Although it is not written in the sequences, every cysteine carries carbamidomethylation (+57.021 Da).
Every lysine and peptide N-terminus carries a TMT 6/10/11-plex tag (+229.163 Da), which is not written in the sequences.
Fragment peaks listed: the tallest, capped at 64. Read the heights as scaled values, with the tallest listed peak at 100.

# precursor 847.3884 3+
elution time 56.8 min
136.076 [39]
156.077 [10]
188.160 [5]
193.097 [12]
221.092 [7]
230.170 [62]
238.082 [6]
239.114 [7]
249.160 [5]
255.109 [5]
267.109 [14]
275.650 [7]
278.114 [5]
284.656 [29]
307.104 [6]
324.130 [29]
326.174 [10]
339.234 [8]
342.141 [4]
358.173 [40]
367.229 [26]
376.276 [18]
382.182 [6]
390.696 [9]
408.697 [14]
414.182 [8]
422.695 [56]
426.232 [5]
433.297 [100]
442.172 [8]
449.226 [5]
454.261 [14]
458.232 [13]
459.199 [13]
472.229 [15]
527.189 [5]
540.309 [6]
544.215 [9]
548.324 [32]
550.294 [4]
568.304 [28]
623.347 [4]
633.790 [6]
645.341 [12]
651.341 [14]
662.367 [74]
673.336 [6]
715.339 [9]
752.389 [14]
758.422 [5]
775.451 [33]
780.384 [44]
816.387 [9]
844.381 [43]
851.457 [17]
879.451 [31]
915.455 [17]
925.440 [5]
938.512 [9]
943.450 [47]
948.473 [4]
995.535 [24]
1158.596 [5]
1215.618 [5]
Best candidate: HSNM(ox)EVSS(ph)QGYGYINDGK 60%; or HSNM(ox)EVS(ph)SQGYGYINDGK 35%
Same sequence; the site is what is uncertain.
Measured neutral mass: 2539.143 Da
Ion assignments, assuming the first:
433.297  y2
662.367  y4
230.170  intact tag
422.695  b5^2+
943.450  b6
780.384  b5-64
844.381  b5
358.173  b4^2+
136.076  immonium Y
775.451  y5
548.324  y3
879.451  b6-64
284.656  b3^2+
568.304  b3
367.229  b1
995.535  y7
376.276  y1
915.455  a6
472.229  b6^2+
454.261  b2
651.341  b4-64
193.097  int(GY-28)
645.341  y4-17
715.339  b4
816.387  a5
938.512  y6
339.234  a1
414.182  b5-17^2+
221.092  int(GY)
275.650  b3-18^2+
540.309  a3
278.114  int(GYG)
758.422  y5-17
1158.596  y8
1215.618  y9
925.440  b6-18
550.294  b3-18

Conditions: The sample under study is from Plasmodium falciparum 3D7. Recorded for this sample: strain: 3D7 DiCre PP7-HA:loxP; material: schizonts (saponin-lysed parasite pellet); medium: RPMI 1640 with Albumax II in human erythrocytes; extract: SMOAC phosphopeptide enrichment, basic reversed-phase fractionation; tmt channels: vehicle (DMSO) vs rapamycin-induced PP7 disruption, 5 each; fraction: fraction 4. The sample was digested using trypsin. Fragmentation was carried out by HCD, with Orbitrap Eclipse as the instrument.